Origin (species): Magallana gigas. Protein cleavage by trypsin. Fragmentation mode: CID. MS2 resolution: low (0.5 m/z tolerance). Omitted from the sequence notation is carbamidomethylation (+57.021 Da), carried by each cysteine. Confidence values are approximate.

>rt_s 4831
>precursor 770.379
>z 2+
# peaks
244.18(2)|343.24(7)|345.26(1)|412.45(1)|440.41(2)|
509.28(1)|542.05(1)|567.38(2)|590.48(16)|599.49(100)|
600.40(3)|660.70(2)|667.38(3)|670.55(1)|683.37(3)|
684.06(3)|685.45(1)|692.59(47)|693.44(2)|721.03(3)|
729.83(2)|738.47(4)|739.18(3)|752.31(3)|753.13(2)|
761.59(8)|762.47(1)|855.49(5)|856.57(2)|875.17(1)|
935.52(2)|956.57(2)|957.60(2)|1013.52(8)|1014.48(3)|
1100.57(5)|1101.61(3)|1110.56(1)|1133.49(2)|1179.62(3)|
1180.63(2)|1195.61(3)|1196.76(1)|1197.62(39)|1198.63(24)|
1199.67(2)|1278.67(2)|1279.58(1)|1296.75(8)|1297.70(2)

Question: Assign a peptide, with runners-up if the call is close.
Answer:
  VGWPSGTYSM[Oxidation]ITPK - 99%

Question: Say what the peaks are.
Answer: 599.49 is y11^2+, 692.59 is y12^2+ or y6, 1197.62 is y11, 1198.63 is y11 isotope, 590.48 is y11-H2O^2+, 761.59 is parent-H2O^2+, 1013.52 is y9, 1296.75 is b12, 343.24 is b3, 855.49 is y7, 1100.57 is y10, 683.37 is y12-H2O^2+, 1179.62 is y11-H2O, 1101.61 is y10 isotope, 721.03 is y13^2+, 667.38 is b7-H2O, 1014.48 is y9 isotope, 1195.61 is b11, 244.18 is y2, 956.57 is y8, 1297.70 is b12 isotope, 935.52 is b9, 1278.67 is b12-H2O, 856.57 is y7 isotope, 345.26 is y3, 1196.76 is b11 isotope, 509.28 is b5-H2O, 1279.58 is b12-H2O isotope